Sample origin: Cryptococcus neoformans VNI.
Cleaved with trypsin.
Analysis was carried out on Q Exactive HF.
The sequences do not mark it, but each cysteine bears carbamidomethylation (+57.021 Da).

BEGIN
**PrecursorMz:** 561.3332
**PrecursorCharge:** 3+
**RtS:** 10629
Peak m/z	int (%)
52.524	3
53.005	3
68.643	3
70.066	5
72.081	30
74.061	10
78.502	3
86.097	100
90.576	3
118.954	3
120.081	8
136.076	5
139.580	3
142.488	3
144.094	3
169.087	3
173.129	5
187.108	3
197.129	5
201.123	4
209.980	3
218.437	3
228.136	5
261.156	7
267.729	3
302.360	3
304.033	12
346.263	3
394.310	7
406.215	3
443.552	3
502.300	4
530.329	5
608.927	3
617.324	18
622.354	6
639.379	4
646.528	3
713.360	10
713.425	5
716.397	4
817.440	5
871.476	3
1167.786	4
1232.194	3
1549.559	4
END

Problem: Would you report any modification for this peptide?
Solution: No modification to report.

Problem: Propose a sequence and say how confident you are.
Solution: LNLNAILLTVDAAVGGK (confidence 99%)

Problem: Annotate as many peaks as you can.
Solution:
imm V 72.081
y1^2 74.061
imm L/I 86.097
internal TV-CO 173.129
y2-NH3 187.108
internal TV 201.123
b2 228.136
y3 261.156
y6 502.300
y7 617.324
b6-NH3 622.354
b6 639.379
y8 716.397
y9 817.440

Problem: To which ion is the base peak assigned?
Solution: m/z 86.097 is due to imm L/I, that is, the immonium ion of leucine or isoleucine.

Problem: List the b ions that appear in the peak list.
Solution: b2 and b6.

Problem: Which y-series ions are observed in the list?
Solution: y1, y3, y6, y7, y8 and y9.